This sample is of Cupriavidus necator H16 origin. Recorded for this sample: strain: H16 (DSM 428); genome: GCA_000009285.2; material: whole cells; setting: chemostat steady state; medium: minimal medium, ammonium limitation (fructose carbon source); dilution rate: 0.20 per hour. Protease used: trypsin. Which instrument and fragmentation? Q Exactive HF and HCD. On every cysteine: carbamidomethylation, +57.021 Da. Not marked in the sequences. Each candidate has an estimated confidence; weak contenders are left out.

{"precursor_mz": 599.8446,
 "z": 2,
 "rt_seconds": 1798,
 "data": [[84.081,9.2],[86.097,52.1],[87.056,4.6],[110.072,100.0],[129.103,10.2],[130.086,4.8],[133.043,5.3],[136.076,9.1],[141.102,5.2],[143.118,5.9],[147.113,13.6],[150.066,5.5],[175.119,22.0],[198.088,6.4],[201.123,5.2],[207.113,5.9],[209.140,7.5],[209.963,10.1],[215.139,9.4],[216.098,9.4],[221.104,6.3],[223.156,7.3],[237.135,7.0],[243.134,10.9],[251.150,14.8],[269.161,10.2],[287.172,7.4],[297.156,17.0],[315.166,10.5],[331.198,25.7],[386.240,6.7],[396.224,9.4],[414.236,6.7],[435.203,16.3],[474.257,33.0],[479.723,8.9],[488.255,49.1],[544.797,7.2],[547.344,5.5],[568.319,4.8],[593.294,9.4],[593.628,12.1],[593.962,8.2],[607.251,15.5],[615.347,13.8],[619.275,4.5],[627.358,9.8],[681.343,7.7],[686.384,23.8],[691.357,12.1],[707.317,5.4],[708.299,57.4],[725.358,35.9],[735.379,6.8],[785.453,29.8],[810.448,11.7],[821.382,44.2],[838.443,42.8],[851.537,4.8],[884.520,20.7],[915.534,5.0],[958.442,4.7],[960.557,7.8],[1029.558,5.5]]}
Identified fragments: L/I immonium at 86.097, y8 at 785.453, y3 at 331.198, y7 at 686.384, y9 at 884.520, b4-H2O at 297.156, y6 at 615.347, y1 at 147.113, b4 at 315.166, y1-H2O at 129.103, b5-H2O at 396.224, b3 at 216.098, K-NH3 immonium at 84.081, a4 at 287.172, a5 at 386.240, b5 at 414.236, b3-H2O at 198.088, y1-NH3 at 130.086, N immonium at 87.056
Candidates, best first:
- AGSVVVAGNLPSK: 99%
Molecular formula: C52H91N15O17
Theoretical neutral mass: 1197.6717 Da
Share of listed intensity explained: 29%
Cleavages seen: 7 of 12
Protein: 2,3,4,5-tetrahydropyridine-2,6-dicarboxylate N-succinyltransferase (dapD, Q0KA05)
Protein positions: 231-243
Species: Cupriavidus necator
Termini: one end was not made by the enzyme
Stretches of unproven order: A1-S3, G8-L10, P11-S12